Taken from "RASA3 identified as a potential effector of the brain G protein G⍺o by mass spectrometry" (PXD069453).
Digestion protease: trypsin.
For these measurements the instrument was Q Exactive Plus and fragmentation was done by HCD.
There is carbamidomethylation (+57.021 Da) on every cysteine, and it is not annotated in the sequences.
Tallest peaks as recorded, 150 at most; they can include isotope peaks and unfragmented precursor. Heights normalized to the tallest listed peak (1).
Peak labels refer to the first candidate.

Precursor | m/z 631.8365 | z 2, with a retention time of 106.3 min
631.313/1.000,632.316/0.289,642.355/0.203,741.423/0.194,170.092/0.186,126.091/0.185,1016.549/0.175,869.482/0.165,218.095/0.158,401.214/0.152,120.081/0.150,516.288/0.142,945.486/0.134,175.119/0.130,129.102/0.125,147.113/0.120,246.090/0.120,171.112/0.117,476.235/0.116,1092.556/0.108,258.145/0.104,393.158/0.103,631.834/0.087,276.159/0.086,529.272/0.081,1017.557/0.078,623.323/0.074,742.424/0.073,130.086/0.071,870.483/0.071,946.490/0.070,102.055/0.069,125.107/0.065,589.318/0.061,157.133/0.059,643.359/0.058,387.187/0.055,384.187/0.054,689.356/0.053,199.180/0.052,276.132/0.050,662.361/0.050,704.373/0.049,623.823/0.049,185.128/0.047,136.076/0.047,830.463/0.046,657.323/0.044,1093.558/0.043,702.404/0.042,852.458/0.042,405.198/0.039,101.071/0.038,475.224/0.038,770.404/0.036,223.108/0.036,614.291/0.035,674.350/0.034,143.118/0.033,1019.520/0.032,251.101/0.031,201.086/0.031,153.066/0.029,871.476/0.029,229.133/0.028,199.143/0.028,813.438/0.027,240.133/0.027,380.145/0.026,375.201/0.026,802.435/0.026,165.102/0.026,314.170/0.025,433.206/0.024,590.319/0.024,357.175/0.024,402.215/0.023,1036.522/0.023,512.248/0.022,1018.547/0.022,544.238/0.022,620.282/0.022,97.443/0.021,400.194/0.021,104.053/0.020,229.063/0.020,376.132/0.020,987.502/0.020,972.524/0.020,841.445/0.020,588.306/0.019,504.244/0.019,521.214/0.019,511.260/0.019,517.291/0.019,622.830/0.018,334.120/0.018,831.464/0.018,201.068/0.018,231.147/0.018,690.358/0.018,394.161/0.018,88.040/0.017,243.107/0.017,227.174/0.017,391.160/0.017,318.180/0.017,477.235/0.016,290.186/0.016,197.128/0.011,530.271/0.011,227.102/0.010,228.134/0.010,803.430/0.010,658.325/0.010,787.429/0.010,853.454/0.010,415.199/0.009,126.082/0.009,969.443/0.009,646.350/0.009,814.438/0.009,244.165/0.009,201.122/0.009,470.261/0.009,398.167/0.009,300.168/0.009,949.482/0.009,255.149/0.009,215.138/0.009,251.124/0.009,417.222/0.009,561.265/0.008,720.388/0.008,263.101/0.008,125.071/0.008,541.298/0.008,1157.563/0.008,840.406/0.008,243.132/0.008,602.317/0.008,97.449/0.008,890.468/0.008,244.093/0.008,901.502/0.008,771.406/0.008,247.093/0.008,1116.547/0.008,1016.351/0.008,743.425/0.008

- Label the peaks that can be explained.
  147.113 y1 +K; 276.159 y2 +E; 405.198 y3 +E; 476.235 y4 +A; 589.318 y5 +I; 702.404 y6 +L; 561.265 b5; 674.350 b6 +L; 787.429 b7 +I; 987.502 b9 +AE; 1116.547 b10 +E; 129.102 y1-H2O; 130.086 y1-NH3; 258.145 y2-H2O; 387.187 y3-H2O; 544.238 b5-NH3; 657.323 b6-NH3; 770.404 b7-NH3; 841.445 b8-NH3; 646.350 a6; 622.830 precursor-H2O 2+; 623.323 precursor-NH3 2+; 631.834 precursor 2+; 102.055 imm(E); 477.235 y4 13C; 590.319 y5 13C; 623.823 precursor-NH3 2+ 13C; 658.325 b6-NH3 13C; 771.406 b7-NH3 13C

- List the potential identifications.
  STRESLIAEEK
ID confidence: 90%